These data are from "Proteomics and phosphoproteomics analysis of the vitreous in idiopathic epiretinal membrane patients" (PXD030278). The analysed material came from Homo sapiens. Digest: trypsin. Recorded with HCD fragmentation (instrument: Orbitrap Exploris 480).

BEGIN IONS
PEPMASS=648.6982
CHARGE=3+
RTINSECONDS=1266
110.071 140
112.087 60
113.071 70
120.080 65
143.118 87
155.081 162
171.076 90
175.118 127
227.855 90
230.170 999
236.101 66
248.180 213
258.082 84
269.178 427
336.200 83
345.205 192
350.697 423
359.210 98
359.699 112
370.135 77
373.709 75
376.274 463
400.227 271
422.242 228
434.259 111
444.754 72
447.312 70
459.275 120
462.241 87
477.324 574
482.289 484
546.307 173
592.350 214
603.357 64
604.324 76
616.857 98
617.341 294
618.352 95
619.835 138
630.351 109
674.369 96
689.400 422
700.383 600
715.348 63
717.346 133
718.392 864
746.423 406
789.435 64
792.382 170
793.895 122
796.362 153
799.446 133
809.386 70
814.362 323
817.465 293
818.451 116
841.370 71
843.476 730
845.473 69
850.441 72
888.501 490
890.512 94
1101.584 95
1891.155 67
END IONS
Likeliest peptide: [TMT6plex]-ASASATVAVNPGPDTK[TMT6plex]
ID confidence: 0.99
Mods: a TMT 6/10/11-plex tag on the N-terminus and a TMT 6/10/11-plex tag on K16; Formula: C78[13C]8H144N20[15N]2O28; Theoretical neutral mass: 1943.0730 Da; Error: -0.1 ppm; Share of listed intensity explained: 56%; Backbone bonds with an ion: 12 of 15; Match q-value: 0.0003; Species: Homo sapiens; Observed mass: 1943.073 Da; Residues the ladder does not order: A1-A3, V9-N10
Fragment assignments: whole tag at 230.170, b(6) at 718.392, y(6) at 843.476, b(6)-H2O at 700.383, y(2) at 477.324, b(8) at 888.501, y(1) at 376.274, y(4) at 689.400, y(5) at 746.423, b(5) at 617.341, b(7) at 817.465, y(6)^2 at 422.242, y(3) at 592.350, y(4)^2 at 345.205, b(4) at 546.307, int. PG at 155.081, b(7)-H2O at 799.446, b(3) at 459.275, y(4)-H2O^2 at 336.200